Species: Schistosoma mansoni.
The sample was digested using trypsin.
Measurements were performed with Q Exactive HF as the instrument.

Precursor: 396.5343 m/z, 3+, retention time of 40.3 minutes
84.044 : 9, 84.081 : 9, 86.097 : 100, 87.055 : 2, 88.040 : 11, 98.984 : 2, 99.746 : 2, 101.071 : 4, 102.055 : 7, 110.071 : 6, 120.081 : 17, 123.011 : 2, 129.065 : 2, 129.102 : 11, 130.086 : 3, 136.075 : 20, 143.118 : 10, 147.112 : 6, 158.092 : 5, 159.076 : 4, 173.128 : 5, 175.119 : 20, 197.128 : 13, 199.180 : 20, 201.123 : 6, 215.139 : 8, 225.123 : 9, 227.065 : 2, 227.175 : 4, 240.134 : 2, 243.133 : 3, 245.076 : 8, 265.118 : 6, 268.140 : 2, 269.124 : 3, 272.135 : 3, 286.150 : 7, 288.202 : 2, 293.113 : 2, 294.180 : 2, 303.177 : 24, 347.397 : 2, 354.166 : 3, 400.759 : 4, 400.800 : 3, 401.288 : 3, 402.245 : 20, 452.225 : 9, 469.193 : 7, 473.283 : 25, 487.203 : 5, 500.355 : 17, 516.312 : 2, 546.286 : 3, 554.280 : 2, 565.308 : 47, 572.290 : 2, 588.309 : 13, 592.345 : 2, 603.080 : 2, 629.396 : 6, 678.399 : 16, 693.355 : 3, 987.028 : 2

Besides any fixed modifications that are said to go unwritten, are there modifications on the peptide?
No, there is none to report.

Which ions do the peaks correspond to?
175.119 is y1 +R, 303.177 is y2 +Q, 402.245 is y3 +V, 473.283 is y4 +A, 588.309 is y5 +D, 243.133 is b2 +EL, 487.203 is b4 +ED, 158.092 is y1-NH3, 286.150 is y2-NH3, 225.123 is b2-H2O, 354.166 is b3-H2O, 469.193 is b4-H2O, 102.055 is a1, 215.139 is a2, 227.065 is internal ED-H2O, 245.076 is internal ED, 84.044 is imm. E-H2O, 86.097 is imm. L/I, 88.040 is imm. D, 101.071 is imm. Q

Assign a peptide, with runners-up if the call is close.
- ELEDIDAVQR | confident, 99%

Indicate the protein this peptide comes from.
Spectrin alpha chain (A0A5K4F8H0), residues 1175 to 1184.